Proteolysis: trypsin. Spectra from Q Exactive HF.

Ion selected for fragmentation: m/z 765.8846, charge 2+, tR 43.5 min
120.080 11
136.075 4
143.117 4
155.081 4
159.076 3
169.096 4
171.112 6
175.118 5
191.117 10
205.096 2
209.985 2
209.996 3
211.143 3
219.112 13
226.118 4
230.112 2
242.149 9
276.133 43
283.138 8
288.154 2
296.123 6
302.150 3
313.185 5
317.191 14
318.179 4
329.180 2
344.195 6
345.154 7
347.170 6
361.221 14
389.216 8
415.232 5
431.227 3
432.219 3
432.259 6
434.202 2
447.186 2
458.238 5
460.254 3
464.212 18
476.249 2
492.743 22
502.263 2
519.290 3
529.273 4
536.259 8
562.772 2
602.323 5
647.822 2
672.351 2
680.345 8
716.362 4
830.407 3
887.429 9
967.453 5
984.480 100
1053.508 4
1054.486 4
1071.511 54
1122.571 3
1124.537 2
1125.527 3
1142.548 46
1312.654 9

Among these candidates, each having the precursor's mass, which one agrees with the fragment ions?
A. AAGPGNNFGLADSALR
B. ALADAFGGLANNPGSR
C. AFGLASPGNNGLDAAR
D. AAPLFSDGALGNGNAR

C, AFGLASPGNNGLDAAR. In terms of matched b and y ions, the counts are 1 for A, 1 for B, 17 for C and 2 for D.

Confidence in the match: secure
Annotated peaks: 120.080 is imm F, 143.117 is GL-CO internal, 155.081 is PG internal, 159.076 is AS internal, 171.112 is GL internal, 175.118 is y1, 191.117 is a2, 205.096 is FG internal, 219.112 is b2, 242.149 is GLA internal, 276.133 is b3, 317.191 is y3, 318.179 is FGL internal, 329.180 is GLAS internal, 361.221 is a4, 389.216 is b4, 432.219 is y4, 432.259 is a5, 460.254 is b5, 492.743 is y10 2+, 529.273 is b6-H2O, 536.259 is y11 2+, 562.772 is y12-H2O 2+, 602.323 is y6, 647.822 is y14-H2O 2+, 716.362 is y7, 830.407 is y8, 887.429 is y9, 967.453 is y10-NH3, 984.480 is y10, 1053.508 is y11-H2O, 1054.486 is y11-NH3, 1071.511 is y11, 1124.537 is y12-H2O, 1125.527 is y12-NH3, 1142.548 is y12, 1312.654 is y14